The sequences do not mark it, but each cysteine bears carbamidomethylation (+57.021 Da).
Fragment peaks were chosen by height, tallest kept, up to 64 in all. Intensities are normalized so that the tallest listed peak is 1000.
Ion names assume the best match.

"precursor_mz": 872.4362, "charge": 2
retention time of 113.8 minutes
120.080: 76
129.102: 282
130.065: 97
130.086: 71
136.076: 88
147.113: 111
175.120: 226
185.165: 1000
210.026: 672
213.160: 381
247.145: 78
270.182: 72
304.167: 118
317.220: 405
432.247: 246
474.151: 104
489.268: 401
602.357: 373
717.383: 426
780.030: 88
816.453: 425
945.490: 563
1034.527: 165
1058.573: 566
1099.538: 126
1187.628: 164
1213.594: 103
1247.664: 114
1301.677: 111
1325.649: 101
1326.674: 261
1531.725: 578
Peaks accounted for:
m/z 147.113: y1+
m/z 317.220: y3+
m/z 432.247: y4+
m/z 489.268: y5+
m/z 602.357: y6+
m/z 717.383: y7+
m/z 816.453: y8+
m/z 945.490: y9+
m/z 1058.573: y10+
m/z 1187.628: y11+
m/z 1301.677: y12+
m/z 1531.725: y14+
m/z 213.160: b2+
m/z 129.102: y1-H2O+
m/z 130.086: y1-NH3+
m/z 185.165: a2+
m/z 474.151: internal DDNE
Leading candidate: VIDDNELEVDLGN[+0.9840]GLK, probability 0.99
Monoisotopic mass: 1742.8574 Da
Mass error: +0.2 ppm
Explained intensity: 72%
Bonds covered: 12 of 15
Residues the ladder does not order: V1-I2, G14-L15

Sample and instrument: The sample was digested using trypsin. Tandem mass spectra were obtained on Q Exactive.